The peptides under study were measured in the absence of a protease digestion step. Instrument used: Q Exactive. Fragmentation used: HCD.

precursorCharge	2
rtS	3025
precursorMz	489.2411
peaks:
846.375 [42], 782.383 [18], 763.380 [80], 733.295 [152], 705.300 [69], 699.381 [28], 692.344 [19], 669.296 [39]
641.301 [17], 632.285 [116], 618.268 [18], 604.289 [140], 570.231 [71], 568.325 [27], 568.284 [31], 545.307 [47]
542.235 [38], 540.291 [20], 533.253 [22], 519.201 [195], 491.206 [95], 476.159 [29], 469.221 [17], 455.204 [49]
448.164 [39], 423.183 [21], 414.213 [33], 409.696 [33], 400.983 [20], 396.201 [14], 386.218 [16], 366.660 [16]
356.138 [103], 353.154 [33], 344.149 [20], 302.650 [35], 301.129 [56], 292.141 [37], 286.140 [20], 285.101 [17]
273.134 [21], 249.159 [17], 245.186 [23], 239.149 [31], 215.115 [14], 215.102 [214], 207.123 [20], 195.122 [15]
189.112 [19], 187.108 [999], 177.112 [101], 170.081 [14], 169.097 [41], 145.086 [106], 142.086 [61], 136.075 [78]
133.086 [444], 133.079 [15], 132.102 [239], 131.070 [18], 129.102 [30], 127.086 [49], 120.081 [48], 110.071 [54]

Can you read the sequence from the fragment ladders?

For precursor m/z 489.2411 and charge 2+: neutral mass 976.468 Da.

y series from the C-terminal end, starting value H2O + H+ (19.018):
y1 132.102: +113.084 = L/I
y2 245.186: +113.084 = L/I
y4 545.307: +300.121 = possibly H + Y, or N + W
y5 692.344: +147.037 = M(+15.99)
y6 763.380: +71.036 = A
From the last y ion to the whole peptide (MH+): 214.09 = possibly D + V

b-ion series, N-terminus onward, starting at 1.007 (a proton):
b2 215.102: +214.095 = possibly D + V
b3 286.140: +71.038 = A
b5 570.231: +284.091 = possibly H + M(+15.99)
b6 733.295: +163.064 = Y
b7 846.375: +113.080 = L/I
Delta (MH+ - H2O - last b): 113.09 = L/I

Across the two ladders, b 570.231 to the complement of y 545.307: 137.06 = H

Combined: [214.095]AM(+15.99)HYLL. These steps give only the mass of each gap. L is written for L/I.

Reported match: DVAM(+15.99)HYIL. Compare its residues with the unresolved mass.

214.095: DV, 214.095 by calculation
Its calculated mass is 976.469 Da, and the precursor gives 976.468.

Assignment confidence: confident, 99%
What each peak is: a2 = 187.108 | y1 = 132.102 | b2 = 215.102 | internal AM(+15.99)HY = 519.201 | b6 = 733.295 | internal AM(+15.99)H = 356.138 | y6 = 763.380 | Imm-Y = 136.075 | b5 = 570.231 | a6 = 705.300 | internal HY = 301.129 | Imm-H = 110.071 | internal VAM(+15.99)H = 455.204 | y4 = 545.307 | b7 = 846.375 | b6-CH4SO = 669.296 | internal M(+15.99)HY = 448.164 | a5 = 542.235 | internal HYI = 414.213 | y6-CH4SO = 699.381 | y2 = 245.186 | internal HY-CO = 273.134 | b3 = 286.140 | y5 = 692.344 | b7-CH4SO = 782.383 | internal M(+15.99)H = 285.101